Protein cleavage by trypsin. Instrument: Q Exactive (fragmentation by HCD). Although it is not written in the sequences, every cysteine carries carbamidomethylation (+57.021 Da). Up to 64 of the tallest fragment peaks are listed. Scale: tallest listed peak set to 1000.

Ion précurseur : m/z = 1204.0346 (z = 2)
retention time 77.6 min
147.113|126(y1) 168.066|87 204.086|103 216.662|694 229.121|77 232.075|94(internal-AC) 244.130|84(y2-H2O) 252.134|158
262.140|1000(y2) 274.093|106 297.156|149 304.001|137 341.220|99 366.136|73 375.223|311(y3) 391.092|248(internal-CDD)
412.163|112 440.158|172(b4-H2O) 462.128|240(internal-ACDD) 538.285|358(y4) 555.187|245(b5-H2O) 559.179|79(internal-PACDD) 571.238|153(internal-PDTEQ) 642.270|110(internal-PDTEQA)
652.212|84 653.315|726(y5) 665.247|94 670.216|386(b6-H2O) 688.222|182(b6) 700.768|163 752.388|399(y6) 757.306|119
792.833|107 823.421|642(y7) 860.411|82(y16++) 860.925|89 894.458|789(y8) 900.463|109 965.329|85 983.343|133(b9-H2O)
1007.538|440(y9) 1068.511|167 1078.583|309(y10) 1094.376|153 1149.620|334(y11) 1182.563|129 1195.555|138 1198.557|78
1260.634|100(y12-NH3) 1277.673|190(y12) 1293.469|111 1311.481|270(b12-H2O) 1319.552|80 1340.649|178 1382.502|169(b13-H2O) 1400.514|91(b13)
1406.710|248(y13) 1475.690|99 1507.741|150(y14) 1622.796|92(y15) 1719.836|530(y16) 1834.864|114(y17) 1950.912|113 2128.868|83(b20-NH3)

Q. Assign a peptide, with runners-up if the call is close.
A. {"EPACDDPDTEQAALAAVDYIN(deam)K": 0.99}